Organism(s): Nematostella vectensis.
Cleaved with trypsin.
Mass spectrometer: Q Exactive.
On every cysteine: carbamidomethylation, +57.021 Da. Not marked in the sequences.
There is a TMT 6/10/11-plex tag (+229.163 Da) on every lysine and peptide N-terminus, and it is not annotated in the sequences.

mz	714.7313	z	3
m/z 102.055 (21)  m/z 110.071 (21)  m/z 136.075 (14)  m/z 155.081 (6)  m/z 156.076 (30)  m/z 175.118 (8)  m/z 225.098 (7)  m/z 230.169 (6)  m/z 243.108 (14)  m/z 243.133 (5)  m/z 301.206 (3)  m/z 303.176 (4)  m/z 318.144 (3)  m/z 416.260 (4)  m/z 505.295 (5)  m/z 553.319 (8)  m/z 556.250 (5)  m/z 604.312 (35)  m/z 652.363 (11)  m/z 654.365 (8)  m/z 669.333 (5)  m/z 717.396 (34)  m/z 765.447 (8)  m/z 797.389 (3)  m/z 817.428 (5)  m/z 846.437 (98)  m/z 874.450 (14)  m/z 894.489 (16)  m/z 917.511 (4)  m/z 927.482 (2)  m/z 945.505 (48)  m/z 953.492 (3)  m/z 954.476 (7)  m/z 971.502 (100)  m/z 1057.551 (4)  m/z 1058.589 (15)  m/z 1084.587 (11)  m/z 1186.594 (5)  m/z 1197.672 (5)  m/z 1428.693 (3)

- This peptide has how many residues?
  17 residues.

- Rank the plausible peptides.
  ASSEIEVLLPGYTHLQR
Posterior probability: 0.99

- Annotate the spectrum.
  175.12 y1, 303.18 y2, 416.26 y3, 553.32 y4, 654.37 y5, 817.43 y6, 874.45 y7, 971.50 y8, 1084.59 y9, 1197.67 y10, 301.21 b1, 604.31 b4, 717.40 b5, 846.44 b6, 945.51 b7, 1058.59 b8, 953.49 y8-H2O, 954.48 y8-NH3, 917.51 a7, 155.08 int. PG, 243.13 int. EI, 318.14 int. PGY, 556.25 int. PGYTH, 669.33 int. PGYTHL, 102.06 E immonium, 110.07 H immonium, 136.08 Y immonium, 230.17 cleaved tag

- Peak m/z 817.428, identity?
  The identity of the m/z 817.428 peak is y6: the last 6 residues (YTHLQR), charge 1+.

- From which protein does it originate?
  Argininosuccinate lyase (NEMVEDRAFT_v1g172052, A7SM51), residues 130 to 146.

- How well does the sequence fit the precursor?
  Using the theoretical m/z of 714.7301, one obtains an error of +1.7 ppm.

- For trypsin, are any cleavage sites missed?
  It has none.